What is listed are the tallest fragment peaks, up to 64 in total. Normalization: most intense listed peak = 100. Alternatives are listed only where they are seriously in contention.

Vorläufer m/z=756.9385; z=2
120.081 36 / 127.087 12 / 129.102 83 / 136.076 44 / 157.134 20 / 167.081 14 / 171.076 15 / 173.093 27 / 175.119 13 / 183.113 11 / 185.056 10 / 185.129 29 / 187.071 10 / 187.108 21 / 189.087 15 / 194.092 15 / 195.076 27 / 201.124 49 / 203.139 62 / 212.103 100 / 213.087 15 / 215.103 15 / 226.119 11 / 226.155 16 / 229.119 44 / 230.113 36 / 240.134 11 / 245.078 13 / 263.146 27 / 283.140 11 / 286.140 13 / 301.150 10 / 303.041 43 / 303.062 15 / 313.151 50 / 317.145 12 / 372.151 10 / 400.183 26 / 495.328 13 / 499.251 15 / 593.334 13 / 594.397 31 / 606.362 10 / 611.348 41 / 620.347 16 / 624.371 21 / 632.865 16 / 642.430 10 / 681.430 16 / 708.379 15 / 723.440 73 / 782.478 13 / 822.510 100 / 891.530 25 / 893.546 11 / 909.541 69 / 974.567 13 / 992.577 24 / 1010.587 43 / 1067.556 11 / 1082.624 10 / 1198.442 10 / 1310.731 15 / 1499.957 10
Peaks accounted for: 203.139 (y2), 229.119 (b2), 286.140 (b3), 624.371 (b6), 723.440 (b7), 822.510 (b8), 909.541 (b9), 1010.587 (b10), 620.347 (b12++), 1310.731 (b13), 185.129 (y2-H2O), 606.362 (b6-H2O), 891.530 (b9-H2O), 992.577 (b10-H2O), 611.348 (b12-H2O++), 201.124 (a2), 283.140 (int QTA-H2O), 301.150 (int QTA), 317.145 (int STQ)
Suggested sequence: VEGPKLVVSTQTALA
Match confidence: almost certain, 99%
Elemental formula: C67H117N17O22
Calculated mass: 1511.8559 Da
Backbone bonds with an ion: 9 of 14
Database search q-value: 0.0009
Protein match: Albumin (ALB, P02769)
Position in protein: 593-607
Taxon: Bos taurus
Precursor neutral mass: 1511.862 Da
Specificity: one end was not made by the enzyme
Stretches of unproven order: V1-E2, P4-L6, Q11-T12, L14-A15

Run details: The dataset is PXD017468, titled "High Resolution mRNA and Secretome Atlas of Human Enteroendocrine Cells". Species sampled: Homo sapiens. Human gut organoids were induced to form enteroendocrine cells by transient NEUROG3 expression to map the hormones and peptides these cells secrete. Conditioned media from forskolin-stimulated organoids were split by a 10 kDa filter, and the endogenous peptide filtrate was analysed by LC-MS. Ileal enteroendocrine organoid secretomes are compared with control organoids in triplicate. The enzyme used for digestion was trypsin. Mass spectrometer: Q Exactive HF. Fragmentation method: HCD.